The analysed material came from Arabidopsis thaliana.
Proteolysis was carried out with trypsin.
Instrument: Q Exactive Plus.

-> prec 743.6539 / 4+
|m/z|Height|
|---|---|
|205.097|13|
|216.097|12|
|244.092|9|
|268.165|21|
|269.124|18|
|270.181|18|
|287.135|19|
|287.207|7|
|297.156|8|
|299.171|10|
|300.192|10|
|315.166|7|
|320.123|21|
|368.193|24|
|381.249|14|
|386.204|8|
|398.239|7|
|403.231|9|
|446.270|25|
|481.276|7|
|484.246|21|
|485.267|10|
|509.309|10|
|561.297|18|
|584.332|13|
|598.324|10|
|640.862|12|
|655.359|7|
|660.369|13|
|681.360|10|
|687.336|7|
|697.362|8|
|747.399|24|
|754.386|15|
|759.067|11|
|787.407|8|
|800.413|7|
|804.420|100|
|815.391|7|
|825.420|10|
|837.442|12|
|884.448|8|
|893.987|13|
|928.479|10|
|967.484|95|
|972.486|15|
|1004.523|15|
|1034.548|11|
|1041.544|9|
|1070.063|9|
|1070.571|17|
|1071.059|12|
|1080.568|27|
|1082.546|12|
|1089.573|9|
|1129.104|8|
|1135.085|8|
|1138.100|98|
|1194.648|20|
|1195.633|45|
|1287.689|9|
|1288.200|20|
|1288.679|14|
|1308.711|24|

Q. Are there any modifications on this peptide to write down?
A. No, none to report.

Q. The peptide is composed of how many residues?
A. Length: 29 residues.

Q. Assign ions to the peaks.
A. {"y4": 446.270, "y5": 561.297, "y6": 660.369, "y7": 747.399, "y8": 804.420, "y9": 967.484, "y9^2": 484.246, "y10": 1080.568, "y19^2": 1004.523, "y21^2": 1089.573, "y22^2": 1138.100, "y22^3": 759.067, "y23^2": 1194.648, "y25^2": 1287.689, "b3": 270.181, "b4": 398.239, "b5": 485.267, "y13-H2O^2": 681.360, "y22-H2O^2": 1129.104, "int QS": 216.097, "int LPG": 268.165, "int AQS-H2O": 269.124, "int AQS": 287.135, "int QSV-H2O": 297.156, "int VAQ": 299.171, "int SVL": 300.192, "int QSV": 315.166, "int LPGI": 381.249, "int VAQS": 386.204, "int PGILQ": 509.309, "y25^2+i": 1288.200}

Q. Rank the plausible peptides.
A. VVAQSVLPGILQGDKSDALLYGSVDNGKK 90%

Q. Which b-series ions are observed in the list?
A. b3, b4 and b5.

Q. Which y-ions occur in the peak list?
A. y4, y5, y6, y7, y8, y9, y10, y19, y21, y22, y23 and y25.